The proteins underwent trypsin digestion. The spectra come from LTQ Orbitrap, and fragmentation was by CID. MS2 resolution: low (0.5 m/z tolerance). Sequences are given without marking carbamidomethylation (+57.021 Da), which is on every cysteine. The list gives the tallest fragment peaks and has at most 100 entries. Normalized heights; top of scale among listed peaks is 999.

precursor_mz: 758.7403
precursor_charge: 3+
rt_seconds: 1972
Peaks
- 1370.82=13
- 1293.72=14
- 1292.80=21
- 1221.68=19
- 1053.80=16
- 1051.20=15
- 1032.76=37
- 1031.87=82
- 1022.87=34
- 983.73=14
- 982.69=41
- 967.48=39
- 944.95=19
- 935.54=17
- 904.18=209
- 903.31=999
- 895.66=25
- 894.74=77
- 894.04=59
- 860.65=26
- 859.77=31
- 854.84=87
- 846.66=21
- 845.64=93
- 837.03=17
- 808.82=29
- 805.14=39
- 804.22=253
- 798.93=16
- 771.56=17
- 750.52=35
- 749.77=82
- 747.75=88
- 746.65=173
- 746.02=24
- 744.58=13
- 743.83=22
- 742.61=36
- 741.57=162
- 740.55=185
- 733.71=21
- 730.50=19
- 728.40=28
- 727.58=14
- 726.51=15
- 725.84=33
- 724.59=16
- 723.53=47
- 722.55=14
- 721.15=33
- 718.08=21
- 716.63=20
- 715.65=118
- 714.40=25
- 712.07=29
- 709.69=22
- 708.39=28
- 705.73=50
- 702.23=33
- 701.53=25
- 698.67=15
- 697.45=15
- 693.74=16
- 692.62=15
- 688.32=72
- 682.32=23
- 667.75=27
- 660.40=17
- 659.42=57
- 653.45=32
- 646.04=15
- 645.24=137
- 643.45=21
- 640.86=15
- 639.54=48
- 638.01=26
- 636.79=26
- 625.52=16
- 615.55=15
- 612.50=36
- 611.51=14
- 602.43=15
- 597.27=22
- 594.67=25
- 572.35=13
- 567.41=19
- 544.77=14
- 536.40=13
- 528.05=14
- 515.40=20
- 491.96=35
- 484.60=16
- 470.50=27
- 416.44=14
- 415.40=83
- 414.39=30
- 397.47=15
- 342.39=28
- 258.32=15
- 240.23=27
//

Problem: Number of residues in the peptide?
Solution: The peptide has 23 residues.

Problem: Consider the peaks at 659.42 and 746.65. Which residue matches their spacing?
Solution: A residue mass of 87.03, that of serine (S), matches the observed gap of 87.23.

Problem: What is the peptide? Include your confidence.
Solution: IVEKPTPSGPSGAAHVSGSQIVR (near certain, 99%)

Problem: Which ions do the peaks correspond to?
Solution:
342.39 b3+
470.50 b4+
515.40 y4+
645.24 y20+++
659.42 y6+
660.40 y6+ isotope
712.07 y15++
715.65 b15++
746.65 y7+
747.75 y7+ isotope
804.22 y17++
808.82 b17++
845.64 y8+
846.66 y8+ isotope
854.84 y18++
903.31 y19++
982.69 y9+
983.73 y9+ isotope
1031.87 y21++
1292.80 b14+
1293.72 b14+ isotope

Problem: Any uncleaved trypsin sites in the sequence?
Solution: The peptide contains none.

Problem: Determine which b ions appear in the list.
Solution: b3, b4, b14, b15 and b17.

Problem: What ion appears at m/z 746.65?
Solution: The peak at m/z 746.65 comes from y7+, that is, the last 7 residues (SGSQIVR), charge 1+.